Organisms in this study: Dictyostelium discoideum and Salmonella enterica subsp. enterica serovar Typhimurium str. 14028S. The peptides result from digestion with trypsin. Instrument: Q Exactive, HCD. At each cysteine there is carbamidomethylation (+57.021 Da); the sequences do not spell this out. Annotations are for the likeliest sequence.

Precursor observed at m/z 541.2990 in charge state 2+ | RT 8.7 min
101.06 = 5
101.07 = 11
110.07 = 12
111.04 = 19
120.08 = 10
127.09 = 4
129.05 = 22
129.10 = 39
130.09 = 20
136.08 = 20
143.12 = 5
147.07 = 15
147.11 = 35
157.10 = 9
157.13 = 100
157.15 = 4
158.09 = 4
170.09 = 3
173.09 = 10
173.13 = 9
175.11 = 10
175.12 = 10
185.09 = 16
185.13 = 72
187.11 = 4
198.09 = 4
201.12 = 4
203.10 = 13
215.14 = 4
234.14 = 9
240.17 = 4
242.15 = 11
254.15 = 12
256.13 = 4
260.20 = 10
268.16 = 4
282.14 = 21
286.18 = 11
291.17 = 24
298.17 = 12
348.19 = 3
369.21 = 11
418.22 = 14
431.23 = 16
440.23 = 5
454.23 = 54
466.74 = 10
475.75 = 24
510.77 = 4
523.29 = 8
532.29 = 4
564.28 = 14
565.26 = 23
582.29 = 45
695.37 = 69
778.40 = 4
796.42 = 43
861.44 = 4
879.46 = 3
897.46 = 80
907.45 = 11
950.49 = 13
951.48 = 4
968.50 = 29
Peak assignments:
147.11  y1 +K
234.14  y2 +S
291.17  y3 +G
454.23  y4 +Y
582.29  y5 +Q
695.37  y6 +I
348.19  y6^2+
796.42  y7 +T
897.46  y8 +T
968.50  y9 +A
185.13  b2 +LA
286.18  b3 +T
129.10  y1-18
130.09  y1-17
564.28  y5-18
565.26  y5-17
778.40  y7-18
879.46  y8-18
440.23  y8-18^2+
950.49  y9-18
951.48  y9-17
475.75  y9-18^2+
268.16  b3-18
369.21  b4-18
157.13  a2
532.29  precursor-18^2+
173.09  int. AT
175.11  int. TT-28
185.09  int. TT-18
203.10  int. TT
215.14  int. TI
242.15  int. IQ
101.07  immonium Q
136.08  immonium Y
Proposed peptide: LATTIQYGSK
Match confidence: 99%
PTMs: none
Molecular formula: C48H80N12O16
Calculated monoisotopic mass: 1080.5815 Da
Explained intensity: 75%
Backbone bonds with an ion: 9 of 9
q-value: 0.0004
Protein's organism: Dictyostelium discoideum
Neutral mass: 1080.583 Da